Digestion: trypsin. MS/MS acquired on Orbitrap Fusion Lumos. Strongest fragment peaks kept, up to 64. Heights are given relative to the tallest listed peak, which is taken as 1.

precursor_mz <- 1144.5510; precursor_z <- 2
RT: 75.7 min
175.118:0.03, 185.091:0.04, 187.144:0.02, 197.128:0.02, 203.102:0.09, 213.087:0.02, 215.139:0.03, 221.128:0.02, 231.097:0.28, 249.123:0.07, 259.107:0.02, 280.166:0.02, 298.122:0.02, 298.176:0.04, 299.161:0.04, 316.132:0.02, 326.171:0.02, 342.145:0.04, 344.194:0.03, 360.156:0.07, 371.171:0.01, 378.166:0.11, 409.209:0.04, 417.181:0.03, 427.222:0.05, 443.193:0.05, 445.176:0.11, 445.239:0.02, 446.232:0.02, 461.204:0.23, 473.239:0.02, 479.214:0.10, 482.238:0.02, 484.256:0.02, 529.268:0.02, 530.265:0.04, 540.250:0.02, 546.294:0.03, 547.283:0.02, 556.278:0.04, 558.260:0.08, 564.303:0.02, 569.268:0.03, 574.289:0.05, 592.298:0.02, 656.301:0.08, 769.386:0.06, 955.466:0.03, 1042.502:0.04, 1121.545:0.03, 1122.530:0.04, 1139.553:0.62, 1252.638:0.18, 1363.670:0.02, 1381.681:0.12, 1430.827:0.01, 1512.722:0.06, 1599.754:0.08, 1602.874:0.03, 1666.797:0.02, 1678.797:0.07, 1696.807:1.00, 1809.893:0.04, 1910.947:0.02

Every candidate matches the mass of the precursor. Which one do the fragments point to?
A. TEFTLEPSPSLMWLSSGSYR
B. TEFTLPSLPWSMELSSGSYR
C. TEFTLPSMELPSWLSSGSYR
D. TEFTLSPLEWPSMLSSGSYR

TEFTLPSMELPSWLSSGSYR, listed as C. The b and y ions that match come to 13 for A, 14 for B, 19 for C and 13 for D.

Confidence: very high
Peak identities:
* 175.118 = y1+
* 185.091 = int PS
* 187.144 = int TL-CO
* 197.128 = int TL-H2O
* 203.102 = a2+
* 213.087 = b2-H2O+
* 215.139 = int TL
* 221.128 = int FT-CO
* 231.097 = b2+
* 249.123 = int FT
* 280.166 = int LPS-H2O
* 298.122 = int PSM-H2O
* 298.176 = int LPS
* 316.132 = int PSM
* 360.156 = b3-H2O+
* 371.171 = int PSW
* 378.166 = b3+
* 427.222 = int ELPS
* 445.176 = int PSME
* 461.204 = b4-H2O+
* 479.214 = b4+
* 482.238 = y4+
* 484.256 = int LPSW
* 558.260 = int PSMEL
* 564.303 = a5+
* 569.268 = y5+
* 574.289 = b5-H2O+
* 592.298 = b5+
* 656.301 = y6+
* 769.386 = y7+
* 955.466 = y8+
* 1042.502 = y9+
* 1121.545 = y10-H2O+
* 1122.530 = y10-NH3+
* 1139.553 = y10+
* 1252.638 = y11+
* 1363.670 = y12-H2O+
* 1381.681 = y12+
* 1512.722 = y13+
* 1599.754 = y14+
* 1678.797 = y15-H2O+
* 1696.807 = y15+
* 1809.893 = y16+
* 1910.947 = y17+